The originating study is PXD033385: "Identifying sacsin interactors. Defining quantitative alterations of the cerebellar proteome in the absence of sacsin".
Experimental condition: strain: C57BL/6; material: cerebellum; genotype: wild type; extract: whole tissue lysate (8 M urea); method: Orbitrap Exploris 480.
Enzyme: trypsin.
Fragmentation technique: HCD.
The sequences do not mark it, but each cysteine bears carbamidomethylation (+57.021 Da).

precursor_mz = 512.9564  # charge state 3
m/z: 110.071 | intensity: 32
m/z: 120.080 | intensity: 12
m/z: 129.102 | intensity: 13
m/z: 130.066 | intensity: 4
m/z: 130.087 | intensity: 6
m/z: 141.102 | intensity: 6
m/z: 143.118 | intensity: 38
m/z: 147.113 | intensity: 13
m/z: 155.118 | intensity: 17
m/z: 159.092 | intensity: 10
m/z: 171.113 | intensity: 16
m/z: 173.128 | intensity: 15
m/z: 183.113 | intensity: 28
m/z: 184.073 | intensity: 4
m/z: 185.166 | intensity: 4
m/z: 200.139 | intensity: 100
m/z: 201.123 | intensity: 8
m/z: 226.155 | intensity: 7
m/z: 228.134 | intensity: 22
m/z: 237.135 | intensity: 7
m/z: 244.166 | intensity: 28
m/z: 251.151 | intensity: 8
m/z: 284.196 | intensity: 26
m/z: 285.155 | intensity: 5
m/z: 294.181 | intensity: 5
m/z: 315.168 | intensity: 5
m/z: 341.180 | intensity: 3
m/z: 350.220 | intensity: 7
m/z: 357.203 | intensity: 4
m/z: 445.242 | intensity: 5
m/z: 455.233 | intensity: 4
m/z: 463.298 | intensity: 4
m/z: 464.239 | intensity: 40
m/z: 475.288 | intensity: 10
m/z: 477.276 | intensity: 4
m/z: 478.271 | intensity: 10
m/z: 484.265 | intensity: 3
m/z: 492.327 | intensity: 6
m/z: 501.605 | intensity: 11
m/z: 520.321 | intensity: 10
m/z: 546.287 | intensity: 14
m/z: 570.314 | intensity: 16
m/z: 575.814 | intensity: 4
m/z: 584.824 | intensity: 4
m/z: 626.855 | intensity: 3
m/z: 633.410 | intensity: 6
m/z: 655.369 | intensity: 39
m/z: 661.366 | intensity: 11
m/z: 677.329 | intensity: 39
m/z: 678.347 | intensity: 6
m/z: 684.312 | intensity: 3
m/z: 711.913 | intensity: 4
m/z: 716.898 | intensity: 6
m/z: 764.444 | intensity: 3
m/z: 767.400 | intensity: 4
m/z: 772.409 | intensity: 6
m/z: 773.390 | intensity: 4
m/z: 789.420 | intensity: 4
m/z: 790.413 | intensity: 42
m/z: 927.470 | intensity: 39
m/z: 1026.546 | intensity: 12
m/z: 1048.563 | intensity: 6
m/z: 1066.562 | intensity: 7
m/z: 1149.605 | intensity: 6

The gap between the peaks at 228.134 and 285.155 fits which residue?
Observed difference: 57.021. Matching residue: glycine (G). Residue mass: 57.021.

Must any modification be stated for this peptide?
No reportable modification.

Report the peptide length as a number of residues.
14 residues in total.

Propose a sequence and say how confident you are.
1. NLGLLVHLMTSNPK (confidence 0.99)

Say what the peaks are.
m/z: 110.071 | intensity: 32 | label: Imm-H
m/z: 120.080 | intensity: 12 | label: none
m/z: 129.102 | intensity: 13 | label: y1-H2O
m/z: 130.066 | intensity: 4 | label: none
m/z: 130.087 | intensity: 6 | label: y1-NH3
m/z: 141.102 | intensity: 6 | label: none
m/z: 143.118 | intensity: 38 | label: internal LG-CO
m/z: 147.113 | intensity: 13 | label: y1
m/z: 155.118 | intensity: 17 | label: none
m/z: 159.092 | intensity: 10 | label: none
m/z: 171.113 | intensity: 16 | label: internal LG
m/z: 173.128 | intensity: 15 | label: none
m/z: 183.113 | intensity: 28 | label: none
m/z: 184.073 | intensity: 4 | label: none
m/z: 185.166 | intensity: 4 | label: none
m/z: 200.139 | intensity: 100 | label: a2
m/z: 201.123 | intensity: 8 | label: none
m/z: 226.155 | intensity: 7 | label: y2-H2O
m/z: 228.134 | intensity: 22 | label: b2
m/z: 237.135 | intensity: 7 | label: internal VH
m/z: 244.166 | intensity: 28 | label: y2
m/z: 251.151 | intensity: 8 | label: internal HL
m/z: 284.196 | intensity: 26 | label: internal LGL
m/z: 285.155 | intensity: 5 | label: b3
m/z: 294.181 | intensity: 5 | label: none
m/z: 315.168 | intensity: 5 | label: none
m/z: 341.180 | intensity: 3 | label: y3-NH3
m/z: 350.220 | intensity: 7 | label: internal LVH
m/z: 357.203 | intensity: 4 | label: none
m/z: 445.242 | intensity: 5 | label: y4
m/z: 455.233 | intensity: 4 | label: y8-H2O^2+
m/z: 463.298 | intensity: 4 | label: none
m/z: 464.239 | intensity: 40 | label: y8^2+
m/z: 475.288 | intensity: 10 | label: none
m/z: 477.276 | intensity: 4 | label: none
m/z: 478.271 | intensity: 10 | label: none
m/z: 484.265 | intensity: 3 | label: none
m/z: 492.327 | intensity: 6 | label: none
m/z: 501.605 | intensity: 11 | label: none
m/z: 520.321 | intensity: 10 | label: none
m/z: 546.287 | intensity: 14 | label: y5
m/z: 570.314 | intensity: 16 | label: y10^2+
m/z: 575.814 | intensity: 4 | label: none
m/z: 584.824 | intensity: 4 | label: none
m/z: 626.855 | intensity: 3 | label: y11^2+
m/z: 633.410 | intensity: 6 | label: none
m/z: 655.369 | intensity: 39 | label: y12^2+
m/z: 661.366 | intensity: 11 | label: none
m/z: 677.329 | intensity: 39 | label: y6
m/z: 678.347 | intensity: 6 | label: none
m/z: 684.312 | intensity: 3 | label: none
m/z: 711.913 | intensity: 4 | label: y13^2+
m/z: 716.898 | intensity: 6 | label: none
m/z: 764.444 | intensity: 3 | label: none
m/z: 767.400 | intensity: 4 | label: none
m/z: 772.409 | intensity: 6 | label: y7-H2O
m/z: 773.390 | intensity: 4 | label: y7-NH3
m/z: 789.420 | intensity: 4 | label: none
m/z: 790.413 | intensity: 42 | label: y7
m/z: 927.470 | intensity: 39 | label: y8
m/z: 1026.546 | intensity: 12 | label: y9
m/z: 1048.563 | intensity: 6 | label: none
m/z: 1066.562 | intensity: 7 | label: none
m/z: 1149.605 | intensity: 6 | label: none

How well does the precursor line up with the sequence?
Theoretical m/z = 512.9571, thus error = -1.3 ppm.

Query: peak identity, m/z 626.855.
m/z 626.855 = y11^2+; the last 11 residues (LLVHLMTSNPK), charge 2+.

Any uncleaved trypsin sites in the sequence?
Count: 0.